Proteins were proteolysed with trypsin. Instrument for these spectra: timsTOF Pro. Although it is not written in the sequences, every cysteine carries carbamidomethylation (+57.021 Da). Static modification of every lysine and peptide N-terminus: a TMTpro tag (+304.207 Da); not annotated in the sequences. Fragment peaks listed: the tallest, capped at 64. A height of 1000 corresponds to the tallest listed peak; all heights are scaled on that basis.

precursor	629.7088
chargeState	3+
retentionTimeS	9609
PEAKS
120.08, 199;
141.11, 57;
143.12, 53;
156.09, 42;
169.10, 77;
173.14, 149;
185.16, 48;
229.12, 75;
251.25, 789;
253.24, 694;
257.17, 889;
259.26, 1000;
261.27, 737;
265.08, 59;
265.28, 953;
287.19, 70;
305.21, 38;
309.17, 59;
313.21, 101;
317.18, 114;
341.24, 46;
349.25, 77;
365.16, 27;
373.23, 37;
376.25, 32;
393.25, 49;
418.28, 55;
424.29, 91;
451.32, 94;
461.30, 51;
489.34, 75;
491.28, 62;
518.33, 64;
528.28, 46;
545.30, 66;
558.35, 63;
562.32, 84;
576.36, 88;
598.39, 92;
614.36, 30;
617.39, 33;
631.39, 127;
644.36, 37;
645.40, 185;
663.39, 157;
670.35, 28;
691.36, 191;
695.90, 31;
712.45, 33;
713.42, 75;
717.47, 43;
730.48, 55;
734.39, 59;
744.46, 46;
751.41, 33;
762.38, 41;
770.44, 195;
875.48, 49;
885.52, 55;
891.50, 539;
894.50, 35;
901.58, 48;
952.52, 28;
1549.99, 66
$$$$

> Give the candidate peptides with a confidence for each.
AISSLDLLGDFK, very high, 99%

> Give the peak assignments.
y1 451.32 | y2 598.39 | y3 713.42 | y4 770.44 | b1 376.25 | b2 489.34 | b3 576.36 | b4 663.39 | b6 891.50 | b3-H2O 558.35 | b4-H2O 645.40 | imm F 120.08 | whole tag 305.21